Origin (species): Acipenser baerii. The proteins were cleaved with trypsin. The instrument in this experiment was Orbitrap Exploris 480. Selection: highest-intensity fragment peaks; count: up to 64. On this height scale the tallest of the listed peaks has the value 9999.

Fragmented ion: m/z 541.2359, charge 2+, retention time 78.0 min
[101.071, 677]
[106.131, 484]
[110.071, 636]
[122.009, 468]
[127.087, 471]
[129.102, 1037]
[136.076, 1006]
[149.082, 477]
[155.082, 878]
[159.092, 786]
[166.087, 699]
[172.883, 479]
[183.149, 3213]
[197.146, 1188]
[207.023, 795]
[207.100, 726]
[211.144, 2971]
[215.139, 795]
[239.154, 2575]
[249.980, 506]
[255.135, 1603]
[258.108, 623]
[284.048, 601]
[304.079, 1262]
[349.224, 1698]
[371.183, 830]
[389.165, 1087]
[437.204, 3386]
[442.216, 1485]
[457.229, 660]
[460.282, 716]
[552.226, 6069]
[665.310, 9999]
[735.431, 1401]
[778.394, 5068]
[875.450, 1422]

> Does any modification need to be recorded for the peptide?
Yes: methylthio (MMTS) blocking on C1 and methylthio (MMTS) blocking on C8.

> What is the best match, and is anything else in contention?
1. C[Methylthio]GPLIDLC[Methylthio]R | almost certain, 99%

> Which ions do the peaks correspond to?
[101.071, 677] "unknown"
[106.131, 484] "unknown"
[110.071, 636] "unknown"
[122.009, 468] "a1"
[127.087, 471] "GP-CO internal"
[129.102, 1037] "unknown"
[136.076, 1006] "unknown"
[149.082, 477] "unknown"
[155.082, 878] "GP internal"
[159.092, 786] "unknown"
[166.087, 699] "unknown"
[172.883, 479] "unknown"
[183.149, 3213] "PL-CO internal"
[197.146, 1188] "unknown"
[207.023, 795] "b2"
[207.100, 726] "unknown"
[211.144, 2971] "PL internal"
[215.139, 795] "unknown"
[239.154, 2575] "unknown"
[249.980, 506] "unknown"
[255.135, 1603] "unknown"
[258.108, 623] "unknown"
[284.048, 601] "unknown"
[304.079, 1262] "b3"
[349.224, 1698] "unknown"
[371.183, 830] "unknown"
[389.165, 1087] "unknown"
[437.204, 3386] "y3"
[442.216, 1485] "unknown"
[457.229, 660] "unknown"
[460.282, 716] "unknown"
[552.226, 6069] "y4"
[665.310, 9999] "y5"
[735.431, 1401] "unknown"
[778.394, 5068] "y6"
[875.450, 1422] "y7"

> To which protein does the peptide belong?
threonine--tRNA ligase (EOD39_13581, A0A662YNG6, Acipenser ruthenus), residues 322 to 330.

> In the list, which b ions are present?
b2 and b3.